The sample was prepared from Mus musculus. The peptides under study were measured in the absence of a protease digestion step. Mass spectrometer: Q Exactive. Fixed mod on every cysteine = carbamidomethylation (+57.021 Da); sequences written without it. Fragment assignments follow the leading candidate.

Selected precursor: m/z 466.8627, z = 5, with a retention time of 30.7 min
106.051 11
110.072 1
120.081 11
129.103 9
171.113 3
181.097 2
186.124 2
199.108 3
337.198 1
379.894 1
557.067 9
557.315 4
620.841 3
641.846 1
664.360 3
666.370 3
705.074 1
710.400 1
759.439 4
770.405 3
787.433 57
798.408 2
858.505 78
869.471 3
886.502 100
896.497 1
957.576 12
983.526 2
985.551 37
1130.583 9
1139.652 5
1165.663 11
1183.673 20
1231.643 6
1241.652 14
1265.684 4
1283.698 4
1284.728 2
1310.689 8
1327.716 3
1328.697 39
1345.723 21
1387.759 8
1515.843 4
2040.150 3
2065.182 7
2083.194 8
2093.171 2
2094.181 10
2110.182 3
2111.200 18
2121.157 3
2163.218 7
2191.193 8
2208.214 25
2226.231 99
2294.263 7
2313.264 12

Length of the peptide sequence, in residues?
21 amino acid residues.

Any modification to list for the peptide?
No.

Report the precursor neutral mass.
With 1.00728 as the proton mass, (m/z − 1.00728) × 5 = 2329.277 Da.

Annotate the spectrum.
106.051 y1 +S | 1345.723 y13 | 337.198 b5²⁺ | 787.433 b6 +N | 886.502 b7 +V | 1183.673 b10 +VPT | 1387.759 b12 +FG | 1515.843 b13 +K | 2040.150 b18 | 2111.200 b19 +A | 798.408 y8-NH3 | 983.526 y10-NH3 | 1231.643 y12-NH3 | 1327.716 y13-H2O | 1328.697 y13-NH3 | 664.360 y13-H2O²⁺ | 770.405 b6-NH3 | 869.471 b7-NH3 | 1165.663 b10-H2O | 2093.171 b19-H2O | 2094.181 b19-NH3 | 2208.214 b20-NH3 | 759.439 a6 | 858.505 a7 | 2083.194 a19 | 171.113 int PT-CO | 181.097 int PT-H2O | 186.124 int GK | 199.108 int PT | 120.081 imm(F)

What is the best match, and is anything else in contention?
#1 NRRFVNVVPTFGKKKGPNANS, almost certain

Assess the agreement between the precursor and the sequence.
Calculation gives m/z 466.8626, hence an error of +0.2 ppm.